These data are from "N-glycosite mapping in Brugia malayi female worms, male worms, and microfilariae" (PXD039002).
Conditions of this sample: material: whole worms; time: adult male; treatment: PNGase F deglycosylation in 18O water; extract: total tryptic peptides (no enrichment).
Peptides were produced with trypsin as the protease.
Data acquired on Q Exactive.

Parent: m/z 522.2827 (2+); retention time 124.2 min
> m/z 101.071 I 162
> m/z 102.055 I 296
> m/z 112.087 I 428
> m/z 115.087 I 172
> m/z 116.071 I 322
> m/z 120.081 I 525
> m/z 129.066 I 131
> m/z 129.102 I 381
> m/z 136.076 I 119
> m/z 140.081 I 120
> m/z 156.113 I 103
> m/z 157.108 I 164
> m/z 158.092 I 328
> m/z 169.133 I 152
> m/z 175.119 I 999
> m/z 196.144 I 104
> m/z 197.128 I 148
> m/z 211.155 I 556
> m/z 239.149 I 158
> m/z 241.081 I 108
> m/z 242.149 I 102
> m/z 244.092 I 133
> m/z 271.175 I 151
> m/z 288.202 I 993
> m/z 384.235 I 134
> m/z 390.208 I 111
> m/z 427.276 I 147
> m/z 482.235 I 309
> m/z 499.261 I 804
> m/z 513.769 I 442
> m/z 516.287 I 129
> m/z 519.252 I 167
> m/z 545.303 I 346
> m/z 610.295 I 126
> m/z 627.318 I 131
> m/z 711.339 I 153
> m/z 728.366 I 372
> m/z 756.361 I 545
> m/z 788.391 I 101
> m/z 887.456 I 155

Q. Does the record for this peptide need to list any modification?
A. The answer is no.

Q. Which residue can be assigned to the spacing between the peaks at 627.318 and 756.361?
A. For a gap of 129.043, the match is glutamate (E), with residue mass 129.043.

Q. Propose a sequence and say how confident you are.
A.
  RVQDQEIR (0.99)

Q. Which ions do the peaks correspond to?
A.
101.071 → immonium Q
102.055 → immonium E
112.087 → immonium R-NH3
157.108 → y1-H2O
158.092 → y1-NH3
175.119 → y1
239.149 → b2-NH3
244.092 → int QD
271.175 → y2-NH3
288.202 → y2
384.235 → b3
482.235 → b4-NH3
499.261 → b4
513.769 → prec-NH3 2+
545.303 → y4
610.295 → b5-NH3
627.318 → b5
728.366 → a6
756.361 → b6
788.391 → y6
887.456 → y7

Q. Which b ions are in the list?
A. b3, b4, b5 and b6.

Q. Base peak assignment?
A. m/z 175.119, ion y1, the last residue (R), charge 1+.

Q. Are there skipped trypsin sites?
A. Yes, 1; the enzyme did not cut after R1.

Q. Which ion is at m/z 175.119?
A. Identity of m/z 175.119: y1 - the last residue (R), charge 1+.